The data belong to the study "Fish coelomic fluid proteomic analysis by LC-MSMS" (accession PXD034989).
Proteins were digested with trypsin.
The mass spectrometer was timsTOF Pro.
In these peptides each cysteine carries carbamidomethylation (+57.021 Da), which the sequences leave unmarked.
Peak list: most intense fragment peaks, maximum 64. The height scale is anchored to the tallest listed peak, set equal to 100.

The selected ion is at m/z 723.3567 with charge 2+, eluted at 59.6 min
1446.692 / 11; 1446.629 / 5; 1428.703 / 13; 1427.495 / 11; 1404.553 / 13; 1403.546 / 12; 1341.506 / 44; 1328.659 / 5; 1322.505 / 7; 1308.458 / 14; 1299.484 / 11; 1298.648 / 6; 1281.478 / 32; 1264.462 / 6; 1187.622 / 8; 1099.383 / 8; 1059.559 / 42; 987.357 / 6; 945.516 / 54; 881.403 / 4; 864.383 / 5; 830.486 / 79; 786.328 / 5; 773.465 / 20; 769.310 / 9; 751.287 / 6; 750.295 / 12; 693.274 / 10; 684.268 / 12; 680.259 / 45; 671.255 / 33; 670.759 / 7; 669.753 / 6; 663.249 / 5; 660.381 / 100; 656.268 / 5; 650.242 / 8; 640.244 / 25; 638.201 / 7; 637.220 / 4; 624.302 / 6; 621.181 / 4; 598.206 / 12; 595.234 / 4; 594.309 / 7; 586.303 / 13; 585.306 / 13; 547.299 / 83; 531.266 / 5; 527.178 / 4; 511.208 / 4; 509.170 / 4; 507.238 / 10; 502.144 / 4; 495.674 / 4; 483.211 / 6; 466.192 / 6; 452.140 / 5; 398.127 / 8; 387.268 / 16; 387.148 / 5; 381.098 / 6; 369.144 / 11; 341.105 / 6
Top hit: EEQNDGLLCIVR
Match confidence: 99%
Modifications: only the fixed ones; Calculated mass: 1444.6980 Da; Share of listed intensity explained: 48%; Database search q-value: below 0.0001; Order not fixed by the main ion series: I10-R12
Fragment ions:
369.14: b3-H2O
387.15: b3
387.27: y3
547.30: y4
585.31: y10-H2O++
594.31: y10++
598.21: b5-H2O
660.38: y5
773.47: y6
786.33: b7
830.49: y7
881.40: b8-H2O
945.52: y8
1059.56: y9
1187.62: y10
1298.65: y11-H2O